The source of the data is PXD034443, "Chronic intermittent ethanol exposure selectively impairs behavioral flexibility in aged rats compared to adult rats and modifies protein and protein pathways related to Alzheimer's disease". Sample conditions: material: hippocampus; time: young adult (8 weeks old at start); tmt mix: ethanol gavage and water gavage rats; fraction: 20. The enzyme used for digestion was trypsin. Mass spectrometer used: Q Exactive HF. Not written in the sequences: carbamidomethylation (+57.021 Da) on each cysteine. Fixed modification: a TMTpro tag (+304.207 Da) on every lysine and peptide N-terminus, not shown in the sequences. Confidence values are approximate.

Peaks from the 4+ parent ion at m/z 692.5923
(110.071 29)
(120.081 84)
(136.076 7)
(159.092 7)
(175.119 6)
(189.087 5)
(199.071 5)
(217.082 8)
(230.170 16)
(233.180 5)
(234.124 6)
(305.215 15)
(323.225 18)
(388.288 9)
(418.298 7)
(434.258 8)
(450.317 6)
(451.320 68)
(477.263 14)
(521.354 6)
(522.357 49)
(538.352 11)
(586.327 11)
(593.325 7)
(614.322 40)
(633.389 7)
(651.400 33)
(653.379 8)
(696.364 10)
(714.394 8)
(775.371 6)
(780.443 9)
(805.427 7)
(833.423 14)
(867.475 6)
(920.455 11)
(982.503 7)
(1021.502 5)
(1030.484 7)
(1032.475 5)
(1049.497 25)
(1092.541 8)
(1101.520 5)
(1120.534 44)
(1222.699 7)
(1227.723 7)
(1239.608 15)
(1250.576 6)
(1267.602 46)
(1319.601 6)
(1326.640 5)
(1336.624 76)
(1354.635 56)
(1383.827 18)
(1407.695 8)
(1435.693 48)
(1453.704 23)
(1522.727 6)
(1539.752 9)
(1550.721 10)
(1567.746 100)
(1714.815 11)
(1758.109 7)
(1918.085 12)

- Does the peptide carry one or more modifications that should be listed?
  None.

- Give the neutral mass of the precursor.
  Evaluating 4 × (m/z − 1.00728) gives 2766.340 Da.

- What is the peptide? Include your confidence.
  NNYHSEAFSVNFADSEEAK
P(correct): 0.99

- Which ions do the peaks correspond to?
  451.320 → y1
522.357 → y2
651.400 → y3
780.443 → y4
867.475 → y5
982.503 → y6
696.364 → b3
833.423 → b4
920.455 → b5
1049.497 → b6
1120.534 → b7
1267.602 → b8
1354.635 → b9
1453.704 → b10
1567.746 → b11
1714.815 → b12
633.389 → y3-H2O
1032.475 → b6-NH3
1250.576 → b8-NH3
1336.624 → b9-H2O
1435.693 → b10-H2O
1550.721 → b11-NH3
775.371 → b11-H2O^2
805.427 → a4
1021.502 → a6
1092.541 → a7
1239.608 → a8
1326.640 → a9
1539.752 → a11
189.087 → SE-CO internal
199.071 → SE-H2O internal
217.082 → SE internal
110.071 → imm. H
120.081 → imm. F
136.076 → imm. Y
305.215 → whole tag

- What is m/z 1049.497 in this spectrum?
  That peak, m/z 1049.497, is b6: the first 6 residues (NNYHSE), charge 1+.